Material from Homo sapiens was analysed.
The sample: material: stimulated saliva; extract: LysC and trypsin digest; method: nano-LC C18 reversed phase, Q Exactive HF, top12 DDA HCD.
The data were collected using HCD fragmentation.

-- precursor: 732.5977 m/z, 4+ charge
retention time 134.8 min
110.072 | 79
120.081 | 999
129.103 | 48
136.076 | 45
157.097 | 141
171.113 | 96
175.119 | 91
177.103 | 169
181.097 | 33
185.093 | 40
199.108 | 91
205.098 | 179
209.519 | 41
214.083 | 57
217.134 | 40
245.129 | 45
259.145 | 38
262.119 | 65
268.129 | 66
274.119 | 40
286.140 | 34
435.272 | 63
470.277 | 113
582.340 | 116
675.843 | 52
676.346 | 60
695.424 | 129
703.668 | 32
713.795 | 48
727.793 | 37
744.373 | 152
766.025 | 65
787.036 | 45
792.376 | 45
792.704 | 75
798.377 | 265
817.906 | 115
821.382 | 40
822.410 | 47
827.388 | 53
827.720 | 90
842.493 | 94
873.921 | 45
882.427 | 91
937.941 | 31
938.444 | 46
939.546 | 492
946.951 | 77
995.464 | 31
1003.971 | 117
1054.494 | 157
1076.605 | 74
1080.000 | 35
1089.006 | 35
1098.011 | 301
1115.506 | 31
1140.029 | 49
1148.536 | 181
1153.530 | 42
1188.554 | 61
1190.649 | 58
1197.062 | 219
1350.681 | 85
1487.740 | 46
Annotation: 175.119 y1+, 435.272 y3+, 582.340 y4+, 695.424 y5+, 842.493 y6+, 939.546 y7+, 470.277 y7++, 1076.605 y8+, 1190.649 y9+, 1350.681 y10+, 675.843 y10++, 1487.740 y11+, 744.373 y11++, 817.906 y12++, 882.427 y13++, 946.951 y14++, 1003.971 y15++, 1054.494 y16++, 1098.011 y17++, 1148.536 y18++, 766.025 y18+++, 1197.062 y19++, 798.377 y19+++, 827.388 y20+++, 157.097 b2+, 873.921 y13-NH3++, 937.941 y14-H2O++, 938.444 y14-NH3++, 995.464 y15-NH3++, 1089.006 y17-H2O++, 1140.029 y18-NH3++, 1188.554 y19-NH3++, 129.103 a2+, 171.113 internal-PT-CO, 177.103 internal-GF-CO, 181.097 internal-PT-H2O, 185.093 internal-SP, 199.108 internal-PT, 205.098 internal-GF, 217.134 internal-PF-CO, 245.129 internal-PF, 262.119 internal-GFG, 268.129 internal-SPT-H2O, 286.140 internal-SPT, 110.072 H immonium, 120.081 F immonium, 676.346 y10++ M+1, 827.720 y20+++ M+1
Best match: VGFGSSPTSTNEEFHC[+57.0215]NHPFLFFIR
Probability correct: 99%
Calculated monoisotopic mass: 2926.3497 Da
Error: +4.1 ppm
Intensity explained: 89%
Source protein: Serpin B3 (SERPINB3, P29508)
Order not fixed by the main ion series: V1-G2, F3-S5, F23-I24